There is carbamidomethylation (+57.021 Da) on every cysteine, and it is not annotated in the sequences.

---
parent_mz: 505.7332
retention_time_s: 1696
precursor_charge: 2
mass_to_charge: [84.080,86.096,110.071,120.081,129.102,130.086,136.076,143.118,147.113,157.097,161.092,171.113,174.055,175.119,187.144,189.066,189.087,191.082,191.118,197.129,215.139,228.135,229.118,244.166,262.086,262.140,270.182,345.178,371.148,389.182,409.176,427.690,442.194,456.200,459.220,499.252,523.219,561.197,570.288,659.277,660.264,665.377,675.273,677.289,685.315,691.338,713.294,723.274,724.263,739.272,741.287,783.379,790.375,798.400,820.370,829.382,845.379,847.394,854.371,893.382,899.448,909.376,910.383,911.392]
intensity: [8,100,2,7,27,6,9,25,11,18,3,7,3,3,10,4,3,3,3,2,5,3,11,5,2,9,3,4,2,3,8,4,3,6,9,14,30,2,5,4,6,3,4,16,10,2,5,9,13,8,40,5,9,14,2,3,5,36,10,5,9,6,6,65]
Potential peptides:
* VGIW(+31.99)NM(+15.99)DK: good, 90%
Calculated mass: 1009.4539 Da
Precursor error: -2.0 ppm
Backbone bonds with an ion: 7 of 7
Marked peaks: 86.096 [imm(L/I)] | 911.392 [y7] | 741.287 [y5] | 847.394 [y7-CH4SO] | 523.219 [y4] | 129.102 [a2] | 143.118 [internal GI-CO] | 157.097 [b2] | 677.289 [y5-CH4SO] | 724.263 [y5-NH3] | 147.113 [y1] | 854.371 [y6] | 723.274 [y5-H2O] | 459.220 [y4-CH4SO] | 790.375 [y6-CH4SO] | 262.140 [y2] | 409.176 [y3] | 84.080 [imm(K-NH3)] | 171.113 [internal GI] | 456.200 [y7 2+] | 130.086 [y1-NH3] | 893.382 [y7-H2O] | 427.690 [y6 2+] | 345.178 [y3-CH4SO] | 270.182 [b3] | 389.182 [internal GIW(+31.99)] | 371.148 [y5 2+] | 262.086 [internal NM(+15.99)]

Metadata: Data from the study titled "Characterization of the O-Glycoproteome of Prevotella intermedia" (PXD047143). Source species: Prevotella intermedia ATCC 25611 = DSM 20706. Recorded for this sample: strain: ATCC 25611. Enzyme used for proteolysis: trypsin. Note that the instrument was Orbitrap Fusion Lumos.